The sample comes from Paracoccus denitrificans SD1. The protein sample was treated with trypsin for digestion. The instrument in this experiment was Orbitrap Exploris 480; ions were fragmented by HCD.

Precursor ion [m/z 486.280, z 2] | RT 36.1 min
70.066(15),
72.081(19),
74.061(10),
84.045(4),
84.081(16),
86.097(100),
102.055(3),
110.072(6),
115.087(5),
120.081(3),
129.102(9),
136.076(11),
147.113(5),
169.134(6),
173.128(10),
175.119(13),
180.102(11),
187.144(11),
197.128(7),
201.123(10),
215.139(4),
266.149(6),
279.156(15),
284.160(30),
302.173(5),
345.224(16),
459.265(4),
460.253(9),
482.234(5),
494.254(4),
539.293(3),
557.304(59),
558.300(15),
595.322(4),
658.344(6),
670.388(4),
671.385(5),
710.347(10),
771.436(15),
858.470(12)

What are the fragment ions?
175.119 → y1 +R
345.224 → y3 +GL
460.253 → y4 +N[Deamidated]
557.304 → y5 +P
279.156 → y5^2
670.388 → y6 +L
771.436 → y7 +T
858.470 → y8 +S
201.123 → b2 +IS
302.173 → b3 +T
284.160 → b3-H2O
173.128 → a2
187.144 → internal TL-CO
197.128 → internal TL-H2O
215.139 → internal TL
70.066 → immonium P
74.061 → immonium T
86.097 → immonium L/I

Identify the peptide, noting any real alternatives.
ISTLPN[Deamidated]GLR 99%

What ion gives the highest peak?
The m/z 86.097 peak is immonium L/I, meaning the immonium ion of leucine or isoleucine.